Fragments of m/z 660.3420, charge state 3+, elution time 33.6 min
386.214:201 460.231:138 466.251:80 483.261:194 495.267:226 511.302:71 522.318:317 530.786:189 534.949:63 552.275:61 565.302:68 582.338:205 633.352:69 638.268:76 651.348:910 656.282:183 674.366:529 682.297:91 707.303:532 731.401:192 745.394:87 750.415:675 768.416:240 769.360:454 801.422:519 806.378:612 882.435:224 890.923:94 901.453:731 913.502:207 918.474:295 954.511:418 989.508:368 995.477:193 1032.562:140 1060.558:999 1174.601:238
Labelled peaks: {"707.303": "y6", "806.378": "y7", "460.231": "y8++", "511.302": "b5", "674.366": "b6", "386.214": "b7++", "918.474": "b8", "495.267": "b9++", "1060.558": "b10", "530.786": "b10++", "901.453": "b8-NH3", "1032.562": "a10"}
Possible identities:
1) SARPVYPFAAIVGQDEMK: 0.90
Theoretical neutral mass: 1977.9982 Da
Mass error: +3.0 ppm
Bond coverage: 8 of 17
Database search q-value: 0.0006
Precursor neutral mass: 1978.004 Da

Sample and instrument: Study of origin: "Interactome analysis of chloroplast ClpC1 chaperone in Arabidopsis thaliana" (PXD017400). The sample was prepared from Arabidopsis thaliana. Experimental condition: material: rosette leaf, StrepTactin affinity eluate. Digestion enzyme: trypsin. Instrument = Q Exactive.